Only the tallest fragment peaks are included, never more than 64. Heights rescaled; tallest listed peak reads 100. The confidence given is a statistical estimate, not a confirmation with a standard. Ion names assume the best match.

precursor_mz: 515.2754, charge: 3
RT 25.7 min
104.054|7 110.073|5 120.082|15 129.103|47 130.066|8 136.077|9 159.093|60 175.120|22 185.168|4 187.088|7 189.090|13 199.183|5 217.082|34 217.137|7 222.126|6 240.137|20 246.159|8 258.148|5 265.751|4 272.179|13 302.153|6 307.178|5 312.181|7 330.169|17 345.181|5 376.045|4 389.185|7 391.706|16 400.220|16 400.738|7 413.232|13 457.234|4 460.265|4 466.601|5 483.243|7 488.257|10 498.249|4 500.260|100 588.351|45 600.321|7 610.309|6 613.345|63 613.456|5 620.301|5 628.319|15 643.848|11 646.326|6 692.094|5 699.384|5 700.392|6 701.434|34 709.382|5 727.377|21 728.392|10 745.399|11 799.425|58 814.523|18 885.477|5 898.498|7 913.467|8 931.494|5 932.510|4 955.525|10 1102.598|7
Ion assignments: 175.120 -> y1 +R | 312.181 -> y2 +H | 413.232 -> y3 +T | 500.260 -> y4 +S | 613.345 -> y5 +I | 307.178 -> y5++ | 799.425 -> y6 +W | 400.220 -> y6++ | 898.498 -> y7 +V | 955.525 -> y8 +G | 1102.598 -> y9 +F | 600.321 -> y10++ +P | 643.848 -> y11++ +S | 258.148 -> b2 +EK | 345.181 -> b3 +S | 646.326 -> b6 +PFG | 745.399 -> b7 +V | 931.494 -> b8 +W | 483.243 -> y4-NH3 | 391.706 -> y6-NH3++ | 699.384 -> y12-NH3++ | 240.137 -> b2-H2O | 628.319 -> b6-H2O | 727.377 -> b7-H2O | 913.467 -> b8-H2O | 457.234 -> b8-H2O++ | 189.090 -> internal ST | 302.153 -> internal PFG | 389.185 -> internal SPFG | 488.257 -> internal WIST | 700.392 -> internal PFGVWI | 110.073 -> immonium H | 120.082 -> immonium F | 159.093 -> immonium W
Hits:
1. EKSPFGVWISTHR [99%]
Mods: none; Precursor error: +6.5 ppm; Intensity explained: 63%; Bonds covered: 11 of 12; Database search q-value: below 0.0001; Protein match: Peptidase U32 (C3Y92_04625, A0A4P6HID1); Neutral mass: 1542.804 Da

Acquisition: Recorded for this sample: material: cells; genotype: wild type; treatment: electron donor: ethanol; dose: 20 mM; medium: sulfate basal medium with cobalt and vitamin B12; time: mid-exponential phase. Enzyme: trypsin. Note that the data were acquired on Orbitrap Exploris 480 with HCD fragmentation.